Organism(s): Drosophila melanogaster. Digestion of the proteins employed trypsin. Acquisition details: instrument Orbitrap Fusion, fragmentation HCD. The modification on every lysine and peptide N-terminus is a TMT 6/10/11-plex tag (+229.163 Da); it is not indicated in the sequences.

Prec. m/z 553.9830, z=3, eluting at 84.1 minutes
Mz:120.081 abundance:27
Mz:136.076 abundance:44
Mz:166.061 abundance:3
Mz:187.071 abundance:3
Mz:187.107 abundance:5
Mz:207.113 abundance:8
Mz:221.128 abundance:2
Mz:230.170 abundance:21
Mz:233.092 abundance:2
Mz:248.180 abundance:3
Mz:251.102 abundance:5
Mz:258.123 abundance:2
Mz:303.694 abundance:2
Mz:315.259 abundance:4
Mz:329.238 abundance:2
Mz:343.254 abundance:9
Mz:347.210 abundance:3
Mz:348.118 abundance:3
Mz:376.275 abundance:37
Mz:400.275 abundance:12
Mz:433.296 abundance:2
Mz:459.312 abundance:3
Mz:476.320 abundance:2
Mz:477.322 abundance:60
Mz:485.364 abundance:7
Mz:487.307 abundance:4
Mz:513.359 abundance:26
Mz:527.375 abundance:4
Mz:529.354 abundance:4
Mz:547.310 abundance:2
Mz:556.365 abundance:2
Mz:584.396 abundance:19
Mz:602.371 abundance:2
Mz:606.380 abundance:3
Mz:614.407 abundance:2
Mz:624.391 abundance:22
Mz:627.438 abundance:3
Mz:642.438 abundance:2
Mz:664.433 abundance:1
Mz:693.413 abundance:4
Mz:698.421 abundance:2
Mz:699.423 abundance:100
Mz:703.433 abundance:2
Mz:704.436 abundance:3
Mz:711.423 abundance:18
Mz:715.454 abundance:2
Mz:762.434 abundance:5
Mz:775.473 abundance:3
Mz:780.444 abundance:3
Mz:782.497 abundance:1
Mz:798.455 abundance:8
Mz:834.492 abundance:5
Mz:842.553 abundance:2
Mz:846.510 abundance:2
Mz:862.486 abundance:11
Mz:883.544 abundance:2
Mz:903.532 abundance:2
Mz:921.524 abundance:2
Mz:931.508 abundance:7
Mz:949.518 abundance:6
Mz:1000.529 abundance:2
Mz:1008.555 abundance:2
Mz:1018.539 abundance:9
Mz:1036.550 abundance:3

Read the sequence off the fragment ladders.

For the precursor at m/z 553.9830 in charge state 3+, the neutral mass is 1658.927 Da.

y ladder, starting at 19.018 for water plus a proton, read from the C-terminus:
y1 376.275: +357.257 = K(+229.16)
y2 477.322: +101.047 = T
y3 624.391: +147.069 = F
y4 711.423: +87.032 = S
y5 798.455: +87.032 = S
MH+ exceeds the last y ion by 861.48, corresponding to an open gap

In the b series, reading runs from the N-terminus and begins at a proton (1.007):
b1 343.254: +342.247 = L/I with the terminal +229.16
b2 400.275: +57.021 = G
b3 513.359: +113.084 = L/I
b4 584.396: +71.037 = A
b5 699.423: +115.027 = D
b6 862.486: +163.063 = Y
b7 949.518: +87.032 = S
b8 1036.550: +87.032 = S
Subtracting water and the last b ion from MH+: 605.37 = an open gap

The peptide comes out as IGIADYSSFTK, calculated mass 1658.929 Da. Caveat: nothing in these steps tells L from I.

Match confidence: 99%
What each peak is: 120.081 F immonium | 136.076 Y immonium | 187.071 int. AD | 230.170 cleaved tag | 233.092 int. YS-H2O | 251.102 int. YS | 303.694 y3-H2O 2+ | 315.259 a1 | 343.254 b1 | 347.210 y4-H2O 2+ | 376.275 y1 | 400.275 b2 | 459.312 y2-H2O | 477.322 y2 | 485.364 a3 | 513.359 b3 | 584.396 b4 | 606.380 y3-H2O | 624.391 y3 | 693.413 y4-H2O | 699.423 b5 | 711.423 y4 | 780.444 y5-H2O | 798.455 y5 | 834.492 a6 | 862.486 b6 | 921.524 a7 | 931.508 b7-H2O | 949.518 b7 | 1008.555 a8 | 1018.539 b8-H2O | 1036.550 b8